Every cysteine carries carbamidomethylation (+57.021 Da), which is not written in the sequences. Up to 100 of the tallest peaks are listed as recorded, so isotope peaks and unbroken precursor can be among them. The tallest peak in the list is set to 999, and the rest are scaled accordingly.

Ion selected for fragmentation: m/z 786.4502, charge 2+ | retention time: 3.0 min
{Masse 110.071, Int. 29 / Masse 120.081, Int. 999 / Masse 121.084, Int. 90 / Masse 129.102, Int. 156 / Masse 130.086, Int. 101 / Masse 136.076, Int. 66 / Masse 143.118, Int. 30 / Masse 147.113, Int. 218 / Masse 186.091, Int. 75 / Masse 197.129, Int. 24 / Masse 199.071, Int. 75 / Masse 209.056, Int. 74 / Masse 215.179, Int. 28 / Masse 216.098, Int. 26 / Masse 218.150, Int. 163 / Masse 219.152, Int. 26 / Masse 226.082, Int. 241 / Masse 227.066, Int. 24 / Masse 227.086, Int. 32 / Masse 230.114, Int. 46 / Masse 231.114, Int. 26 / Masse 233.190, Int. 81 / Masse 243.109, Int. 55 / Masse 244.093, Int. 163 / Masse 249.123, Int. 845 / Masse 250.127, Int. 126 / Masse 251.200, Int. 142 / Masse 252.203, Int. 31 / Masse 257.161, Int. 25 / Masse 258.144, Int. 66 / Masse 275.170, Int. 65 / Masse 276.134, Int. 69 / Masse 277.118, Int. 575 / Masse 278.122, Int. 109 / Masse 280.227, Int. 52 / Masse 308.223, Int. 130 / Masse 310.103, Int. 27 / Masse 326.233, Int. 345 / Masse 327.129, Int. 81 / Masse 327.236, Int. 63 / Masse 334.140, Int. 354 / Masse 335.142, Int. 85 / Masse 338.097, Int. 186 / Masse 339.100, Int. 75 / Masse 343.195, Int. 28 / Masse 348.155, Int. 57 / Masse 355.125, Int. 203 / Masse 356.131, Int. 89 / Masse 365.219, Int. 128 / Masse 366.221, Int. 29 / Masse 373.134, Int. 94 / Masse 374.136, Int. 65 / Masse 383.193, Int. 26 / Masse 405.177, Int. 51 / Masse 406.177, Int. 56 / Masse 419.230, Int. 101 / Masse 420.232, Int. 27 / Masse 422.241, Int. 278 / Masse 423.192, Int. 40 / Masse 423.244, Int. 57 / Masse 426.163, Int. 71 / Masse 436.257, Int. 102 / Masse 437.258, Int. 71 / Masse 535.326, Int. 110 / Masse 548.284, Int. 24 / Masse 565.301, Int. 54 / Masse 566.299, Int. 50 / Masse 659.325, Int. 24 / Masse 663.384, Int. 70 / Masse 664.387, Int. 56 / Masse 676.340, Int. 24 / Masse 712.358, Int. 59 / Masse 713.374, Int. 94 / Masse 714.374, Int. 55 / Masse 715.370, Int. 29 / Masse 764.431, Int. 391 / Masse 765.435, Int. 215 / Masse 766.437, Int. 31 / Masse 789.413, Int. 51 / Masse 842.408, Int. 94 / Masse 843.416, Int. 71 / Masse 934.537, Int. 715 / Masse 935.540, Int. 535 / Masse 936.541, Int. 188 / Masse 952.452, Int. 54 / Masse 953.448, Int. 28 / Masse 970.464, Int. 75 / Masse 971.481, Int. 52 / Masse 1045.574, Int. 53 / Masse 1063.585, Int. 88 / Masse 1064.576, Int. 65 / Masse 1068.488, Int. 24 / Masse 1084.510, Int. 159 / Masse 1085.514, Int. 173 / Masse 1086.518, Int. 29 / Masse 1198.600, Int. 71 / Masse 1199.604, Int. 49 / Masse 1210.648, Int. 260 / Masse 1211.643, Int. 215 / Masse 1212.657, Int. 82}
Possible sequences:
1) KACGLQIKIIDGQK [90%]
Modifications: only the fixed ones
Molecular formula: C68H122N20O20S
Precursor mass error: -0.4 ppm
Matched intensity: 6%
Bond coverage: 2 of 13
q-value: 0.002
Observed mass: 1570.886 Da
Residues whose order the peaks leave open: K1-G12
Peak labels: 147.113: y1 | 275.170: y2 | 713.374: b13 2+ | 129.102: y1-H2O | 130.086: y1-NH3 | 257.161: y2-H2O | 258.144: y2-NH3
Likely co-fragmented peptide: ENELNQEFEAFAK [z=2] - 218.150: y2 | 244.093: b2 | 365.219: y3 | 373.134: b3 | 436.257: y4 | 565.301: y5 | 712.358: y6

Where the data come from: Sample details: organism: Helicobacter pylori. Proteins were cut into peptides with trypsin.